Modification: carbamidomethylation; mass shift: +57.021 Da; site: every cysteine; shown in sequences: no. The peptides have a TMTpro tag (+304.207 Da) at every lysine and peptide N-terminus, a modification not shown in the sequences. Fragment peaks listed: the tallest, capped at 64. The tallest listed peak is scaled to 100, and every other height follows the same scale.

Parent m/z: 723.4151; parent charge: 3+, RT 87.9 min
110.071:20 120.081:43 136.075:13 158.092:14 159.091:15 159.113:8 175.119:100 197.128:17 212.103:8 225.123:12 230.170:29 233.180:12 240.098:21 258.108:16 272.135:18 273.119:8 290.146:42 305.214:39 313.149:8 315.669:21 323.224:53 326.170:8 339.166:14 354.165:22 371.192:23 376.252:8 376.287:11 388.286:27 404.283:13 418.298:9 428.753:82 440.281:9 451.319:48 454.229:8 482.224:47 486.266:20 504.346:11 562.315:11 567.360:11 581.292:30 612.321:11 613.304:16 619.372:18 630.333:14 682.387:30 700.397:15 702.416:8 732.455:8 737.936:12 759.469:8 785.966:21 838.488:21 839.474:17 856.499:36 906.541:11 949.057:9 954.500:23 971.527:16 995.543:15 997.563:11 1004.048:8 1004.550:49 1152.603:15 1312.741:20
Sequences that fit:
- M[Oxidation]ELKADQ[Deamidated]LYK [70%]
- something else [30%]
Neutral mass: 2167.223 Da
Peak annotations:
428.753 y4++
451.319 y1
305.214 intact tag
856.499 y4
581.292 b2
954.500 y5-NH3
785.966 y8-NH3++
838.488 y4-H2O
486.266 y5++
1312.741 b6
619.372 int(KAD)
839.474 y4-NH3
971.527 y5
136.075 immonium Y
737.936 y7++
732.455 int(LKAD)

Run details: The origin of the sample is Homo sapiens. Protein digestion was performed with trypsin. Spectra were recorded on Orbitrap Exploris 480 using HCD fragmentation.